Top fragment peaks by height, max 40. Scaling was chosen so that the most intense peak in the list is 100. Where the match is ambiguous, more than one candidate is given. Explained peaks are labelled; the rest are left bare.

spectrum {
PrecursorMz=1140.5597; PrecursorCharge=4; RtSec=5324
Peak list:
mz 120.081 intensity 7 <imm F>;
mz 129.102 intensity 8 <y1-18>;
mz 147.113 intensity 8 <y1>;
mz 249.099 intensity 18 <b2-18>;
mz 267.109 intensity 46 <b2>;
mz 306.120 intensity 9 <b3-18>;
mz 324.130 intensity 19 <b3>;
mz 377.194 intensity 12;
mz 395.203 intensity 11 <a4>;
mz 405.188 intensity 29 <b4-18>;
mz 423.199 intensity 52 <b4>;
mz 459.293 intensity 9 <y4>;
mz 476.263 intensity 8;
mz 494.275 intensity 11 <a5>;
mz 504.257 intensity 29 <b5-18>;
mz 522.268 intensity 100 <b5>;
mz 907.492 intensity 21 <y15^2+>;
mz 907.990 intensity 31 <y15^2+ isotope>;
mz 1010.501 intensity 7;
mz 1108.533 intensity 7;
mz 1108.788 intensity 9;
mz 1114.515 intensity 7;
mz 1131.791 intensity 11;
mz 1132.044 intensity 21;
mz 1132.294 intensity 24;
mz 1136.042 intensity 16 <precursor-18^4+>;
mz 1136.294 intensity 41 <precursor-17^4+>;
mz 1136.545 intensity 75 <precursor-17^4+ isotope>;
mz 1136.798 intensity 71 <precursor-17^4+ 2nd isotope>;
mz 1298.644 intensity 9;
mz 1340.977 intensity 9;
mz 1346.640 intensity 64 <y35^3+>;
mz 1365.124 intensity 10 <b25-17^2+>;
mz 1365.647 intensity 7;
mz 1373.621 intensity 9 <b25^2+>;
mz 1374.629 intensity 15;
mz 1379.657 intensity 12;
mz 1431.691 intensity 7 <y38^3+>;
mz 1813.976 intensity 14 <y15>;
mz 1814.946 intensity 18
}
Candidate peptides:
- EHGVVPQADNATPSERFEGPYTDFTPWTTEEQKLLEQALK: low, 60%
Measured neutral mass: 4558.210 Da

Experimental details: The sample under study is from Homo sapiens. Conditions of this sample: extract: whole proteome; method: triplex SILAC (light/medium/heavy), basic reversed-phase fractionation, Q Exactive; silac mix: light DMSO, medium lenalidomide 1 uM, heavy lenalidomide 10 uM; fraction: 09. Proteolytic enzyme: trypsin. For these spectra the fragmentation method was HCD.